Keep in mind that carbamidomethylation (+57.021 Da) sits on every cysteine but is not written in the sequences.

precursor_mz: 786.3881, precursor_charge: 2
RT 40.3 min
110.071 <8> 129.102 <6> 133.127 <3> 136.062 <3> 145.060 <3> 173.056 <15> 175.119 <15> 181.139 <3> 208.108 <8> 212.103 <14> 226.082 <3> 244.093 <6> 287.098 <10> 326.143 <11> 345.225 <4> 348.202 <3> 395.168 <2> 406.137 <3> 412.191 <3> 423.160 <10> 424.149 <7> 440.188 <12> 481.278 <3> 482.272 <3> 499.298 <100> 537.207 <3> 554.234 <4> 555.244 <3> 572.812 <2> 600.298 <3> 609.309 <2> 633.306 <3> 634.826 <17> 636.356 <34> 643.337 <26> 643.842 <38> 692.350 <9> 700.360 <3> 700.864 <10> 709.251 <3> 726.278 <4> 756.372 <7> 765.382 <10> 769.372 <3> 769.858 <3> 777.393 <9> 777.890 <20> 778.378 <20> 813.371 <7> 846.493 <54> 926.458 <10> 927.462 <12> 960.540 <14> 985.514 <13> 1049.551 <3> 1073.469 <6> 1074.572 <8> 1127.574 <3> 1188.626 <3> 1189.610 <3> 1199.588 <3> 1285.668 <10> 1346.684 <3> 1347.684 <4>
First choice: (carb)-ENPNNNPIHPNLR
Certainty: almost certain, 99%
Chemical formula: C65H102N24O22; Monoisotopic mass: 1570.7601 Da; Intensity explained: 64%; Bonds covered: 9 of 12; Measured neutral mass: 1570.762 Da; Residues the ladder does not order: P7-I8, P10-L12
Annotated peaks: y(1) 175.119 | y(4) 499.298 | y(5) 636.356 | y(7) 846.493 | y(8) 960.540 | y(9) 1074.572 | y(10) 1188.626 | y(11) 1285.668 | y(11)++ 643.337 | y(12)++ 700.360 | b(1) 173.056 | b(2) 287.098 | b(6) 726.278 | b(9) 1073.469 | y(4)-NH3 482.272 | y(11)-NH3++ 634.826 | b(6)-NH3 709.251 | a(1) 145.060 | internal NP 212.103 | internal NPN 326.143 | internal PIH 348.202 | internal NPNN 440.188 | Imm-H 110.071 | y(11)++ M+1 643.842

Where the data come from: The sample derives from Homo sapiens. Sample conditions: strain: HCA2-hTert; material: primary fibroblasts; genotype: wild type; treatment: heavy SILAC labeling (13C6 Arg, 13C6 Lys); time: 4 days of labeling; medium: SILAC MEM with 15% dialyzed FBS; setting: confluent quiescent culture; fraction: 3. Fragmented using HCD.